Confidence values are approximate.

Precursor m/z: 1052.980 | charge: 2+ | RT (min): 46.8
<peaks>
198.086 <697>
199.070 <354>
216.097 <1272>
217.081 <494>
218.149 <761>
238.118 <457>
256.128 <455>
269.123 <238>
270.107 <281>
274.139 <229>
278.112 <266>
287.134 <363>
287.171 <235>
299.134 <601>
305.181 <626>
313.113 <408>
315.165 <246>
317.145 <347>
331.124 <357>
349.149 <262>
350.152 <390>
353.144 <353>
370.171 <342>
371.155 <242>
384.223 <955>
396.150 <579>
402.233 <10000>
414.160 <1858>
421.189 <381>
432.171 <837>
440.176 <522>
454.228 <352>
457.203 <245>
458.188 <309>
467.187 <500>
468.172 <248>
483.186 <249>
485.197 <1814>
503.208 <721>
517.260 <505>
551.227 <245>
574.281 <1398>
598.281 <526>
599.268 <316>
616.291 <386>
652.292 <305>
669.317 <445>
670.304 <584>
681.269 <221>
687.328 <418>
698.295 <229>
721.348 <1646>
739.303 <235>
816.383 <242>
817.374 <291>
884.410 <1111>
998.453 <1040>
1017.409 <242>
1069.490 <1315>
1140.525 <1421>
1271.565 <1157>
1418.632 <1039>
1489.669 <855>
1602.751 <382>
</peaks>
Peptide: DTNTALAFMAANYFGDPSAK - near certain
Mods: none
Formula: C93H137N23O31S
Cleavages seen: 17 of 19
Species: Flavobacterium johnsoniae
Assigned peaks:
198.086: internal-TN-H2O
199.070: b2-H2O
216.097: internal-TN
217.081: b2
218.149: y2
238.118: internal-PSA-H2O
256.128: internal-PSA
269.123: internal-NTA-H2O
270.107: internal-GDP
278.112: internal-NY
287.134: internal-NTA
287.171: y3-H2O
299.134: internal-TNT-H2O
305.181: y3
313.113: b3-H2O
317.145: internal-TNT
331.124: b3
349.149: internal-ANY
350.152: internal-AFM
371.155: internal-DPSA
384.223: y4-H2O
402.233: y4
414.160: b4-H2O
421.189: internal-AFMA
432.171: b4
483.186: internal-YFGD
485.197: b5-H2O
503.208: b5
517.260: y5
574.281: y6
598.281: b6-H2O
599.268: b6-NH3
616.291: b6
669.317: b7-H2O
670.304: b7-NH3
687.328: b7
721.348: y7
816.383: b8-H2O
817.374: b8-NH3
884.410: y8
998.453: y9
1069.490: y10
1140.525: y11
1271.565: y12
1418.632: y13
1489.669: y14
1602.751: y15

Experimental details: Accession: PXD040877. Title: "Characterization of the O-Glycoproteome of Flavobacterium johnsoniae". The sample was sourced from Flavobacterium johnsoniae UW101. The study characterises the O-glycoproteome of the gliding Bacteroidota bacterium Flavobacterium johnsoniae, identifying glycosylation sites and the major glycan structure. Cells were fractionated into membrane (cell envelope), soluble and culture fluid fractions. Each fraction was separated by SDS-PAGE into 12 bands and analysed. Sample conditions: strain: UW101; material: soluble fraction; extract: SDS-PAGE gel bands, trypsin digest. Proteolytic enzyme: trypsin. The instrument used was Orbitrap Fusion Lumos.